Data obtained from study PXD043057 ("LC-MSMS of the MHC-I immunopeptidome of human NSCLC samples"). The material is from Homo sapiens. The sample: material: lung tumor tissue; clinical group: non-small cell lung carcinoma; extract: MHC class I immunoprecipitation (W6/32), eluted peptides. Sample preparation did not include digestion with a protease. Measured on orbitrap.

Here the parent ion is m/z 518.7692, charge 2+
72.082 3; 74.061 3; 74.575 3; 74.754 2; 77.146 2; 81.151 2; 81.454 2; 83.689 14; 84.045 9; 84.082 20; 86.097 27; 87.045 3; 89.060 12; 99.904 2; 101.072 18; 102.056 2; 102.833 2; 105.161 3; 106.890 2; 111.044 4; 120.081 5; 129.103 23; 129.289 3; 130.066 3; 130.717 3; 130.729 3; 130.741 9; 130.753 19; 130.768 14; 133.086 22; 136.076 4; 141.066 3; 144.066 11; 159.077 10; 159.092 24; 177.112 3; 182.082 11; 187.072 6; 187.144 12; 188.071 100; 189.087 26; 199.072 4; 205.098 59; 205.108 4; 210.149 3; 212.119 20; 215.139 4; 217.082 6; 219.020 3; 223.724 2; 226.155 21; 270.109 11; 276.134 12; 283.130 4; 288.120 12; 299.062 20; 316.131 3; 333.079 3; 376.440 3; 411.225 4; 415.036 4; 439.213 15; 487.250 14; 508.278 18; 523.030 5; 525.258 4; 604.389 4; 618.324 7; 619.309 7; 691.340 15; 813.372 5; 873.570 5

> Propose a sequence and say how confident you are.
GETLQPKTY (99%)

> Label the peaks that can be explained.
74.06	immonium T
84.05	immonium E-H2O
84.08	immonium K-NH3
86.10	immonium L/I
101.07	immonium Q
102.06	immonium E
136.08	immonium Y
159.08	a2
182.08	y1
187.07	b2
270.11	b3-H2O
283.13	y2
288.12	b3
411.23	y3
508.28	y4
618.32	y5-H2O
619.31	y5-NH3

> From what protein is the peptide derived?
Meiosis regulator and mRNA stability factor 1 (MARF1, Q9Y4F3), residues 1520 to 1528.

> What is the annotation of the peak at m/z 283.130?
Peak m/z 283.130 -> y2: the last 2 residues (TY), charge 1+.